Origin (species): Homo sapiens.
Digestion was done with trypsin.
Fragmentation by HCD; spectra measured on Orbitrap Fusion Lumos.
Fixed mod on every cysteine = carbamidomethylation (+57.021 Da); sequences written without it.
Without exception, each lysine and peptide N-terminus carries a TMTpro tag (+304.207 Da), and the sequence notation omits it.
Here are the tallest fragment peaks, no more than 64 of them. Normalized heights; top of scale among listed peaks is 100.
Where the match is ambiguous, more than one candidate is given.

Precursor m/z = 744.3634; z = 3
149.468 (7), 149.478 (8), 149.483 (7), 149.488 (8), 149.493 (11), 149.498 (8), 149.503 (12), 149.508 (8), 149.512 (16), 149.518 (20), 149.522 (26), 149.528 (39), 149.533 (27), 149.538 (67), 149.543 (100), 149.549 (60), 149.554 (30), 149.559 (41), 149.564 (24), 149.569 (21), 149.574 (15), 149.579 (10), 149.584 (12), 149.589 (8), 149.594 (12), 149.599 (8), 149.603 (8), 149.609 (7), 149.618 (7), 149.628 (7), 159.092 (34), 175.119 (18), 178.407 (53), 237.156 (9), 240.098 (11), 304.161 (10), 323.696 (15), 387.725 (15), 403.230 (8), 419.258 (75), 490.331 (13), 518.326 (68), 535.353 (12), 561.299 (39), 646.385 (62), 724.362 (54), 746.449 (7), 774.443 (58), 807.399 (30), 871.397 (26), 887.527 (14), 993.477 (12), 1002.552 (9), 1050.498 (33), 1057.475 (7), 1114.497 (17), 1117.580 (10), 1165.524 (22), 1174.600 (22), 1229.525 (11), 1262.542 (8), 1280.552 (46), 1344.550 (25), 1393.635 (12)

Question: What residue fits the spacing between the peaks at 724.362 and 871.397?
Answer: Peak-to-peak difference 147.035; matches methionine (M) with oxidation, residue mass 147.035.

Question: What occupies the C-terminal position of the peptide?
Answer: Arginine [R].

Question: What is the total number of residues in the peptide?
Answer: Residue count: 16.

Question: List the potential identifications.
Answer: NVQQIDDGWM[Oxidation]YGTVER
ID confidence: very strong

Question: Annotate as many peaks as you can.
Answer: 159.092 imm. W | 175.119 y1 | 304.161 y2 | 403.230 y3 | 419.258 b1 | 490.331 a2 | 518.326 b2 | 561.299 y5 | 646.385 b3 | 724.362 y6 | 746.449 a4 | 774.443 b4 | 807.399 y7-64 | 871.397 y7 | 887.527 b5 | 993.477 y8-64 | 1002.552 b6 | 1050.498 y9-64 | 1057.475 y8 | 1114.497 y9 | 1117.580 b7 | 1165.524 y10-64 | 1174.600 b8 | 1229.525 y10 | 1280.552 y11-64 | 1344.550 y11 | 1393.635 y12-64